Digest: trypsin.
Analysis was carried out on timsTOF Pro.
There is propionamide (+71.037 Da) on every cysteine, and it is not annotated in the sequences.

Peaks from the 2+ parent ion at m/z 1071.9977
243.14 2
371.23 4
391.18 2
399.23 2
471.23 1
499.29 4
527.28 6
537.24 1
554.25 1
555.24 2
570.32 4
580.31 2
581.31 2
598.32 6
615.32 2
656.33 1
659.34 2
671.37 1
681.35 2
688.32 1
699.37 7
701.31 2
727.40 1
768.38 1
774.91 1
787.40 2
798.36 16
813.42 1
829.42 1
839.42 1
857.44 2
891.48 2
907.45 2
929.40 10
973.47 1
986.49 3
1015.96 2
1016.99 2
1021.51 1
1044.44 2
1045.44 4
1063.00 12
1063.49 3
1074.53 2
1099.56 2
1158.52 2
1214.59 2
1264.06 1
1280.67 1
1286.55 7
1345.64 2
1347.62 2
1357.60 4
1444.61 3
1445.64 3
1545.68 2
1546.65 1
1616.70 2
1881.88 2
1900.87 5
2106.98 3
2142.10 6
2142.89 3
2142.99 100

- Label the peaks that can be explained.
  - prec, 2142.99
- y6, 798.36
- prec-H2O++, 1063.00
- y7, 929.40
- b8, 699.37
- y10, 1286.55
- b7, 598.32
- b6, 527.28
- y18, 1900.87
- y11, 1357.60
- a6, 499.29
- a4, 371.23
- b11, 986.49
- prec-NH3++, 1063.49
- y12, 1444.61
- b10, 857.44
- b2, 243.14
- b12, 1099.56
- b8-H2O, 681.35
- b4, 399.23
- b13, 1214.59
- b18, 1881.88
- y3, 391.18
- y8, 1044.44
- y13, 1545.68
- y14, 1616.70
- y5, 701.31
- b7-H2O, 580.31
- b14, 1345.64
- b10-H2O, 839.42
- y4, 554.25
- b9-H2O, 768.38

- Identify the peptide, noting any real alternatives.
  IEGVGAATSAELDMPFYEDK
Certainty: 99%